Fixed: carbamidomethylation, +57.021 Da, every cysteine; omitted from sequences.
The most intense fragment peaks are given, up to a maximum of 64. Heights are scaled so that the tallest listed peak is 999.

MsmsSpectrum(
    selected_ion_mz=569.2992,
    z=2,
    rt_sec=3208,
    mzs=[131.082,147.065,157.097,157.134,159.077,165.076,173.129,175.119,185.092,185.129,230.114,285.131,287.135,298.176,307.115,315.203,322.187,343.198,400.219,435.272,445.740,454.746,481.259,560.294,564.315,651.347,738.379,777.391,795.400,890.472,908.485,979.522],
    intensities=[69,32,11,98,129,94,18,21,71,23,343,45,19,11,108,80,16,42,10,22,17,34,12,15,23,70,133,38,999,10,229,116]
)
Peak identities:
175.119 → y1 +R
322.187 → y2 +F
435.272 → y3 +L
564.315 → y4 +E
651.347 → y5 +S
738.379 → y6 +S
795.400 → y7 +G
908.485 → y8 +I
454.746 → y8^2
979.522 → y9 +A
159.077 → b2 +SA
230.114 → b3 +A
343.198 → b4 +I
400.219 → b5 +G
777.391 → y7-18
890.472 → y8-18
445.740 → y8-18^2
481.259 → y9-18^2
131.082 → a2
315.203 → a4
560.294 → parent-18^2
157.134 → internal AI-28
185.129 → internal AI
Putative IDs:
1) SAAIGSSELFR (confidence 99%)
Modified residues: none
Molecular formula: C49H80N14O17
Monoisotopic mass: 1136.5826 Da
Mass error: +1.1 ppm
Matched intensity: 86%
Bond coverage: 9 of 10
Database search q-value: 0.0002
From protein: 3-dehydroquinate synthase (aroB, Q3ZZN1)
Precursor neutral mass: 1136.584 Da

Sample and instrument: Sample: Dehalococcoides mccartyi CBDB1. Urea lysis with freeze/thaw and sonication, DTT/IAA, trypsin digestion, C18 desalting; acetyl-lysine peptides enriched with PTMScan antibody beads; nanoLC C18 100 min gradient, Orbitrap Fusion or Q Exactive HF, HCD data-dependent acquisition. Sample conditions: strain: CBDB1; material: cells; medium: carbonate-buffered synthetic medium with acetate, hydrogen and 1,2,3-trichlorobenzene. Digest: trypsin.